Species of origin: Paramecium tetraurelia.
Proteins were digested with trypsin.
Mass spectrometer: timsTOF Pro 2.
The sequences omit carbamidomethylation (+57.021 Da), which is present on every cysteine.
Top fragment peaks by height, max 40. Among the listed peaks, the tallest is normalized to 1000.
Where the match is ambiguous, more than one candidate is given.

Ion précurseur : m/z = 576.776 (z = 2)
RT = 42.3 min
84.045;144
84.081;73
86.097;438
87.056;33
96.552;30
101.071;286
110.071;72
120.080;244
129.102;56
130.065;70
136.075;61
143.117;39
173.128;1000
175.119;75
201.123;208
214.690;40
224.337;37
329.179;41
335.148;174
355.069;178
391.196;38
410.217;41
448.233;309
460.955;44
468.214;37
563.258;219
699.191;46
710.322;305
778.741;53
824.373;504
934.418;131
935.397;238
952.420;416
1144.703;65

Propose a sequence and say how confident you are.
SIQNFDICR
P(correct): 99%

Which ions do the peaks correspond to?
y1 175.119
y2 335.148
y3 448.233
y4 563.258
y5 710.322
y6 824.373
y7 952.420
b2 201.123
b3 329.179
y7-H2O 934.418
y7-NH3 935.397
a2 173.128
imm. Q-NH3 84.045
imm. L/I 86.097
imm. N 87.056
imm. Q 101.071
imm. F 120.080

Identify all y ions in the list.
y1, y2, y3, y4, y5, y6 and y7.